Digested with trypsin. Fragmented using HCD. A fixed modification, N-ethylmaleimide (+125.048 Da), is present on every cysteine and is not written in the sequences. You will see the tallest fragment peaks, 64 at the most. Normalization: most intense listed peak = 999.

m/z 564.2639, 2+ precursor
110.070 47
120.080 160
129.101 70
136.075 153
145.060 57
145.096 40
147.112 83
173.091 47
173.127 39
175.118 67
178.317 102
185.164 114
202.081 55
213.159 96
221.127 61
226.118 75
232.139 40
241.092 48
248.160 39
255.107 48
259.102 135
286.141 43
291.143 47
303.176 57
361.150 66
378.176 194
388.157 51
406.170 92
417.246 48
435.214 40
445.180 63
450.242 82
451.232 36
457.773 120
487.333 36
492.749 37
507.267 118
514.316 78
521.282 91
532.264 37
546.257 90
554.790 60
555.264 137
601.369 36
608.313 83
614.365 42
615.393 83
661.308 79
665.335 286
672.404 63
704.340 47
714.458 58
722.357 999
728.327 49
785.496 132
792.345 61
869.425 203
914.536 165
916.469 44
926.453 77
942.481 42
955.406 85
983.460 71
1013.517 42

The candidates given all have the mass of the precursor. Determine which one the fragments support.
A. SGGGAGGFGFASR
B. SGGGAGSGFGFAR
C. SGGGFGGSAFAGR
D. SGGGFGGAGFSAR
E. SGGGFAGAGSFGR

C, peptide SGGGFGGSAFAGR.

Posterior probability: 0.99
Fragment matches: imm. F 120.080 | b2 145.060 | y1 175.118 | b3 202.081 | y2 232.139 | b4-18 241.092 | b4 259.102 | y3 303.176 | a5 378.176 | b5-18 388.157 | b5 406.170 | y9^2+ 435.214 | b6-18 445.180 | y4 450.242 | y5 521.282 | precursor-18^2+ 555.264 | y6 608.313 | y7 665.335 | y8-18 704.340 | y8 722.357 | y9 869.425 | y10 926.453 | y11 983.460